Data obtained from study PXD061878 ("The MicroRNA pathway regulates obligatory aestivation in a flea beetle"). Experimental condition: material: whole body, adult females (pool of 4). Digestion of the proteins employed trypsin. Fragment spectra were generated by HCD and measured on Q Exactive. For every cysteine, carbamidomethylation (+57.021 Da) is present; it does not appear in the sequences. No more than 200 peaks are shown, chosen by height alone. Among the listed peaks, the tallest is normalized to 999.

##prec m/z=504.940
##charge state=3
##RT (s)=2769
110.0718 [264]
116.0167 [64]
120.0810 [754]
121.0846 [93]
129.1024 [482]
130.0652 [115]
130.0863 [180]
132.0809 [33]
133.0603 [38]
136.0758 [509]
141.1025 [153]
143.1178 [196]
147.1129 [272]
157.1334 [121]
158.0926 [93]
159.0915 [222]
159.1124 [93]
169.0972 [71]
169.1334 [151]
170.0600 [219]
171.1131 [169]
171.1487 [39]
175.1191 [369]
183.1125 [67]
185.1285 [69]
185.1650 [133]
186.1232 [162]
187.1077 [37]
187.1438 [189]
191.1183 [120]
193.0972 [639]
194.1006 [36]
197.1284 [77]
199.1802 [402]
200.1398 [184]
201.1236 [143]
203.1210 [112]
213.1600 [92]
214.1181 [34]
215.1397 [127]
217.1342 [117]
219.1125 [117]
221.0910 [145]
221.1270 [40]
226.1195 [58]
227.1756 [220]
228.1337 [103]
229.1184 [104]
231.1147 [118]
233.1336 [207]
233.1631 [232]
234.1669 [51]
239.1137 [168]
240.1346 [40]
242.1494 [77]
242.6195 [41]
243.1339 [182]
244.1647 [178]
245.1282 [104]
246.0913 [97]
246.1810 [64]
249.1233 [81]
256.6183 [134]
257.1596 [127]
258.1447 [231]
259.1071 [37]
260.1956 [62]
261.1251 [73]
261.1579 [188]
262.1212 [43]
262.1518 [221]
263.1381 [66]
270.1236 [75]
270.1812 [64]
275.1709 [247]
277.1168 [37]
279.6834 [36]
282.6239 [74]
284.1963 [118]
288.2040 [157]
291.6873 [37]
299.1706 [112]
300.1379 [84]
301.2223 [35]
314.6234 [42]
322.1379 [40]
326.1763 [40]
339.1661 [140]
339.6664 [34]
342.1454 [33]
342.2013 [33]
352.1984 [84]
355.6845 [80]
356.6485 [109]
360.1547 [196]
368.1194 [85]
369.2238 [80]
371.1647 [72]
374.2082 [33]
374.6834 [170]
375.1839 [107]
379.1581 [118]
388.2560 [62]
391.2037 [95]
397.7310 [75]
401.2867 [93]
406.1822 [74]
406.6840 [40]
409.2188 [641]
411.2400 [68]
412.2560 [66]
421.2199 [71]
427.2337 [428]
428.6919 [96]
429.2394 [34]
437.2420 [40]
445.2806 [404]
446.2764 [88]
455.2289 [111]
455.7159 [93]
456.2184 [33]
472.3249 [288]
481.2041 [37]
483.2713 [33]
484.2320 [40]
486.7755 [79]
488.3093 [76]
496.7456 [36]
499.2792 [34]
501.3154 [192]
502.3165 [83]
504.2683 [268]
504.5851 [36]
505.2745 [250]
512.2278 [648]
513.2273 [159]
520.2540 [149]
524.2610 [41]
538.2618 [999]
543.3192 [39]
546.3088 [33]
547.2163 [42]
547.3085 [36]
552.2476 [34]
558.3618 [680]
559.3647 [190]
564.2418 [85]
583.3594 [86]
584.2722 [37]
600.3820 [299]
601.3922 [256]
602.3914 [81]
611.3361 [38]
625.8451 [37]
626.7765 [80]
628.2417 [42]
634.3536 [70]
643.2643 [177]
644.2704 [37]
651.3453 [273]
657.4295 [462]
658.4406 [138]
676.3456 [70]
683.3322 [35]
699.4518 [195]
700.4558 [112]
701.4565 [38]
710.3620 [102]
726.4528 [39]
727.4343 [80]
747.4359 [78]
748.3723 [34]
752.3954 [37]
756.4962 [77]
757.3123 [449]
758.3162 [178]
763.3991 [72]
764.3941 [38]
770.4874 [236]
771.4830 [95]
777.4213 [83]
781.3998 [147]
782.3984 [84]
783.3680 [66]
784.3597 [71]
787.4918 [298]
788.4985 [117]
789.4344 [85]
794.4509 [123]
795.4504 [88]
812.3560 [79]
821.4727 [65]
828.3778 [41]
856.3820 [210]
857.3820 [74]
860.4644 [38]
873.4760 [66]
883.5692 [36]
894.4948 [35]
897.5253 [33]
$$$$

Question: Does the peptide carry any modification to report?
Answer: No, nothing to report.

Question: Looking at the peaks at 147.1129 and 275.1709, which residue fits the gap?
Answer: Observed 128.0580, residue mass 128.0586, matched to glutamine (Q).

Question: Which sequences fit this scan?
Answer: HTLCMNVVLGIQK
Confidence: 99%

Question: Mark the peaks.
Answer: 558.3618 -> y_5, 512.2278 -> b_4, 129.1024 -> y_1-H2O, 657.4295 -> y_6, 757.3123 -> b_6, 445.2806 -> y_4, 147.1129 -> y_1, 110.0718 -> imm(H), 275.1709 -> y_2, 258.1447 -> y_2-NH3, 856.3820 -> b_7, 559.3647 -> y_5 isotope, 130.0863 -> y_1-NH3, 758.3162 -> b_6 isotope, 643.2643 -> b_5, 239.1137 -> b_2, 513.2273 -> b_4 isotope, 256.6183 -> b_4(2+), 257.1596 -> y_2-H2O, 284.1963 -> int. LGI, 379.1581 -> b_6(2+), 299.1706 -> int. GIQ, 428.6919 -> b_7(2+), 352.1984 -> b_3, 756.4962 -> y_7, 857.3820 -> b_7 isotope, 412.2560 -> int. LGIQ, 270.1812 -> int. VLG, 388.2560 -> y_3, 322.1379 -> b_5(2+), 484.2320 -> a_4, 644.2704 -> b_5 isotope, 279.6834 -> y_5(2+)
Probable co-eluting peptide: GYSVLEIVK/2 at m/z 504.29, with 221.0910 -> b_2, 246.1810 -> y_2, 488.3093 -> y_4, 601.3922 -> y_5, 700.4558 -> y_6, 787.4918 -> y_7